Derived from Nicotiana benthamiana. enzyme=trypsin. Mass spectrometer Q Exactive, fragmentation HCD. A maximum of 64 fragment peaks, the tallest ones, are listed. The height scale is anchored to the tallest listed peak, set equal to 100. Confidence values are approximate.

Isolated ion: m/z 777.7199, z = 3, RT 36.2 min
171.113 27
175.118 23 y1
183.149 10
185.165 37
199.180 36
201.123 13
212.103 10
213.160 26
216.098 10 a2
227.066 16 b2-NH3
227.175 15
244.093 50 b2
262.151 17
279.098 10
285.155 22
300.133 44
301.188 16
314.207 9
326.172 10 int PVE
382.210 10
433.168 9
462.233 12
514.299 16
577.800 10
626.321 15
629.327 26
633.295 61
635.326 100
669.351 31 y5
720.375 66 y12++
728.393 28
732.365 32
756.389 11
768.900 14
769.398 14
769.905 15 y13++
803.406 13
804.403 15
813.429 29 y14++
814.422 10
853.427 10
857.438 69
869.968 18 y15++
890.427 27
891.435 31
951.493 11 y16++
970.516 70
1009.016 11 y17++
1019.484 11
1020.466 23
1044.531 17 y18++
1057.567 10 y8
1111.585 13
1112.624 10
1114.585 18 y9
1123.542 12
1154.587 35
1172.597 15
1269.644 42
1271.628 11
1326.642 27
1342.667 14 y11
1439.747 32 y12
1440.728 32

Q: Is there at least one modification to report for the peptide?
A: Modifications to report: none.

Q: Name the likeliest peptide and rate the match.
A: DQADYISVPVEGPYKPPHYR
Conf.: 99%

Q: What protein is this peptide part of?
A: Adenosylhomocysteinase (LOC104235111, A0A1U7XBS1, Nicotiana sylvestris), residues 465 to 484; it is shared, with other genes numbering 1.

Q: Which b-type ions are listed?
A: b2.

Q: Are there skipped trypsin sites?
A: None.